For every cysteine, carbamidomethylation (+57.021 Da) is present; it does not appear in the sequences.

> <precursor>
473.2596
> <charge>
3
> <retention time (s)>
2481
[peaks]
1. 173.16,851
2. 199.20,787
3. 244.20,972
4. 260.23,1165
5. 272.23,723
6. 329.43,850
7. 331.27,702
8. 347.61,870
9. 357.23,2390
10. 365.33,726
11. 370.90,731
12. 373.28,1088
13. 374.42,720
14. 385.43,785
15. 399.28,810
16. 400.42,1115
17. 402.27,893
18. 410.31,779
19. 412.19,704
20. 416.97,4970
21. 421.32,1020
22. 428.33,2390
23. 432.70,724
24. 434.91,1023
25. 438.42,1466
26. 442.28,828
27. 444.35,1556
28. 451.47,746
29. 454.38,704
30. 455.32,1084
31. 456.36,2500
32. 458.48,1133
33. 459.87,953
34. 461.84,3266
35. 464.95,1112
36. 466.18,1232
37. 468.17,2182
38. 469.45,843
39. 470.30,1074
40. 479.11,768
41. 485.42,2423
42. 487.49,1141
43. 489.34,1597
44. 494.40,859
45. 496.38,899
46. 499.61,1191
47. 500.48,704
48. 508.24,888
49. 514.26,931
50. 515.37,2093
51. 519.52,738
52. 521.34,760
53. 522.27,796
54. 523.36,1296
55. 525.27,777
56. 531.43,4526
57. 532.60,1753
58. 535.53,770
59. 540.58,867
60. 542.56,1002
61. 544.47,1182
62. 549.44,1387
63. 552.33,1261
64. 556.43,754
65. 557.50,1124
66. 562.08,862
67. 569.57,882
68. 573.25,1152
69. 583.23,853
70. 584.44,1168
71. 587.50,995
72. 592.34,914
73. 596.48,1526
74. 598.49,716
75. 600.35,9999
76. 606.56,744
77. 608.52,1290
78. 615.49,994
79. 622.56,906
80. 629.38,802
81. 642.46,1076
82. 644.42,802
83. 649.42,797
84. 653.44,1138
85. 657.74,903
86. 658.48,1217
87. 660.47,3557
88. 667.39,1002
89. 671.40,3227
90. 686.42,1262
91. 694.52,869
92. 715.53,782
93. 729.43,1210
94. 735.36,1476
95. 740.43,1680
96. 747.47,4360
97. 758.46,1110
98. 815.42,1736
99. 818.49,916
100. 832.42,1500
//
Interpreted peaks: y2 at 260.23, y3 at 373.28, y4 at 444.35, y5 at 531.43, y6 at 660.47, y7 at 747.47, y8 at 818.49, b3 at 357.23, b4 at 428.33, b5 at 485.42, b6 at 600.35, b7 at 671.40, b8 at 758.46, b11++ at 523.36, y6-H2O at 642.46, y7-H2O++ at 365.33, y11-H2O++ at 522.27, y5 M+1 at 532.60
Best candidate: RTVAGDASESALLK (0.99)
Modifications: none
Chemical formula: C59H104N18O22
Precursor mass error: -0.2 ppm
Protein match: Sodium/potassium-transporting ATPase subunit alpha (ATP1A1, A0ABM5FQV5)
Organism: Pogona vitticeps

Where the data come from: Organism: Pogona vitticeps. Digested with trypsin. Tandem mass spectra were obtained on Orbitrap Fusion Lumos. Low-resolution MS/MS; allow 0.5 m/z on fragment masses.